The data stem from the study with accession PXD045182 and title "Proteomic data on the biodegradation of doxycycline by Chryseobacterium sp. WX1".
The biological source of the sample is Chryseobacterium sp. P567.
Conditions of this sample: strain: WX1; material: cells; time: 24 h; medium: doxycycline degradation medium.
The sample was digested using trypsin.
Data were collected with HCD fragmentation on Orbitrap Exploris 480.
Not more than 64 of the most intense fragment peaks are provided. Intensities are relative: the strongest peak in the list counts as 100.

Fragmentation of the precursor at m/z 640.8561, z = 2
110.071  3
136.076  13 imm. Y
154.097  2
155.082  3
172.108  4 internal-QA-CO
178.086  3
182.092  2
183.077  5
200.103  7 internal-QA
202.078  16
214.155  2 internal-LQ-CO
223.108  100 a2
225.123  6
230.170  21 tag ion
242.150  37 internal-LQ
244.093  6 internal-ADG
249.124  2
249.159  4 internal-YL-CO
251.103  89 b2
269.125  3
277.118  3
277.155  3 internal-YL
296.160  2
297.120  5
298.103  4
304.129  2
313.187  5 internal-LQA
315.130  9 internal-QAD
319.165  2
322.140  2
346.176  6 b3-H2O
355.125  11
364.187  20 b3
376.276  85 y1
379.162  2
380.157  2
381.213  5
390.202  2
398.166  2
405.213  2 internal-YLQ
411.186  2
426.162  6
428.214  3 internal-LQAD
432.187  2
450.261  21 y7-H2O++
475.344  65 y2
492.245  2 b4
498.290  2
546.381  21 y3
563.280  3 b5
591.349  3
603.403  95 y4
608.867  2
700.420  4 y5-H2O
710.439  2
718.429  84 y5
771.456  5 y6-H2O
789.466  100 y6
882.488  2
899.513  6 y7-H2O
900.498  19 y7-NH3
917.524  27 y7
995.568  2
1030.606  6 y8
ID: SYLQADGAVK(tmt) (prob. 99%)
Modified residues: a TMT 6/10/11-plex tag on K10
Chemical formula: C54[13C]4H94N13[15N]O18
Calculated mass: 1279.6975 Da
Error: +0.1 ppm
Cleavages seen: 8 of 9
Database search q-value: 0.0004
Observed mass: 1279.698 Da
Order not shown by the fragments: S1-Y2